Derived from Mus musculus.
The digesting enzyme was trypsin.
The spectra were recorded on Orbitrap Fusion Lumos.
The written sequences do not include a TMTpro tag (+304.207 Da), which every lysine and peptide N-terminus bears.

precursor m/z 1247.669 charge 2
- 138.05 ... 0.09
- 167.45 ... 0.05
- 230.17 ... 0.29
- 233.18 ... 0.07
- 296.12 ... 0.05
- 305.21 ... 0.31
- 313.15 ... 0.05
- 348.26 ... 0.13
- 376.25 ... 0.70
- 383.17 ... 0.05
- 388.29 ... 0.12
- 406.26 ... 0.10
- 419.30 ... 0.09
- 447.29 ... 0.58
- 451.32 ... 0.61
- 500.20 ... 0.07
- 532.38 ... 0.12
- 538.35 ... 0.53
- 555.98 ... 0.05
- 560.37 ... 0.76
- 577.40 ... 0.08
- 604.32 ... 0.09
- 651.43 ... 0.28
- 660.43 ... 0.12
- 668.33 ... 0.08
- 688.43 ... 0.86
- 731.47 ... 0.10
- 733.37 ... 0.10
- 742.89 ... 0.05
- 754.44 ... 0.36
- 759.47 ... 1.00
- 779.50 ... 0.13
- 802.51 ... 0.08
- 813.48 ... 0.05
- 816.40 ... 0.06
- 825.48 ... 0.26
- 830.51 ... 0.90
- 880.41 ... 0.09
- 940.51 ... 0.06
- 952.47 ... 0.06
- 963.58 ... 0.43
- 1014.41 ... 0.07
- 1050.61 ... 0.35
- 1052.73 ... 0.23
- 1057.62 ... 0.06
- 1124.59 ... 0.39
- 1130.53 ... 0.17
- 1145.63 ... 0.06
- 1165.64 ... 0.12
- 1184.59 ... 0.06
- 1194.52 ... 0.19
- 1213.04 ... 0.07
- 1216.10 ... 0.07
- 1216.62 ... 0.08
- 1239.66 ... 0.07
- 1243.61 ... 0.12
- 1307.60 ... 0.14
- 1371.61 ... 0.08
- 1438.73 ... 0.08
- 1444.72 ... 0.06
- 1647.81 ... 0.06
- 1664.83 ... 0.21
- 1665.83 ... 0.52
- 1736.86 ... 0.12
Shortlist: {"AALQAAPESADDSPSQLSK": "secure"}
Mods: only the fixed ones | Molecular formula: C94[13C]14H178N24[15N]4O38 | Protein: Forkhead box protein O3 (Foxo3, Q9WVH4) | Measured neutral mass: 2493.323 Da
Annotated peaks: 759.47 (b5) | 830.51 (b6) | 688.43 (b4) | 560.37 (b3) | 376.25 (b1) | 451.32 (y1) | 447.29 (b2) | 538.35 (y2) | 963.58 (y6) | 1050.61 (y7) | 305.21 (intact tag) | 651.43 (y3) | 1664.83 (y13) | 779.50 (y4) | 348.26 (a1) | 660.43 (a4) | 532.38 (a3) | 1165.64 (y8) | 419.30 (a2) | 1438.73 (y11) | 802.51 (a6) | 500.20 (PESAD internal) | 1647.81 (y13-17) | 1444.72 (b12) | 313.15 (PSQ internal) | 813.48 (b6-17)